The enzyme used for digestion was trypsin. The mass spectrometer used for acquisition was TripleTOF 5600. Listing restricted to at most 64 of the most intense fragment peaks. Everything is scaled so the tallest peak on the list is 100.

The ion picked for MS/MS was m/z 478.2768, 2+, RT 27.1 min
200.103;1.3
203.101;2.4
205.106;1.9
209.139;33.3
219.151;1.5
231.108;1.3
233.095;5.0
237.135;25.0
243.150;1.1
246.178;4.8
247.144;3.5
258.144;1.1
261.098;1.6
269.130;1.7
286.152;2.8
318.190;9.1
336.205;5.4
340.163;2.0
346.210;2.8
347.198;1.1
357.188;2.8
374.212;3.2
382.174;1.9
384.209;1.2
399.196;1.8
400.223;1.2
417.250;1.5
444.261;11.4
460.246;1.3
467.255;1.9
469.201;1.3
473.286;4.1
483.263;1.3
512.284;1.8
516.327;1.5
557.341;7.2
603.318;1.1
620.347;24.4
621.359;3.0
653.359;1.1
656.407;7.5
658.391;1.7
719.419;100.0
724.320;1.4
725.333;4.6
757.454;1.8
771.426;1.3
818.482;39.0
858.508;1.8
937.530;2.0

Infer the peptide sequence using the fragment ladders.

The precursor m/z of 478.2768 at charge 2+ translates to a neutral mass of 954.539 Da.

The y ions, taken from the C-terminus, build up from water plus a proton (19.018):
y? 374.212: +355.194 = a stretch that the mass alone does not identify
y? 473.286: +99.074 = V
y? 620.347: +147.061 = F
y? 719.419: +99.072 = V
y? 818.482: +99.063 = V
Final y -> MH+: 137.06 = H

b series, reading in from the N-terminus, initial value a proton (1.007):
b2 237.135: +236.128 = perhaps H + V (order unknown)
b3 336.205: +99.070 = V
b4 483.263: +147.058 = F

Sequence with mass gaps: HVVFV[gap 355.194].

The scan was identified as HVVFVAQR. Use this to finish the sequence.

- AQR: calculated 355.197, observed 355.194
Peptide mass: 954.540 Da (calculated).

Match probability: 99%
Annotation: [(200.103, "int. AQ"), (209.139, "a2"), (219.151, "int. VF-28"), (237.135, "b2"), (247.144, "int. VF"), (286.152, "y2-17"), (318.190, "b3-18"), (336.205, "b3"), (346.210, "int. VVF"), (357.188, "y3-17"), (374.212, "y3"), (417.250, "int. VFVA"), (473.286, "y4"), (483.263, "b4"), (603.318, "y5-17"), (620.347, "y5"), (719.419, "y6"), (818.482, "y7")]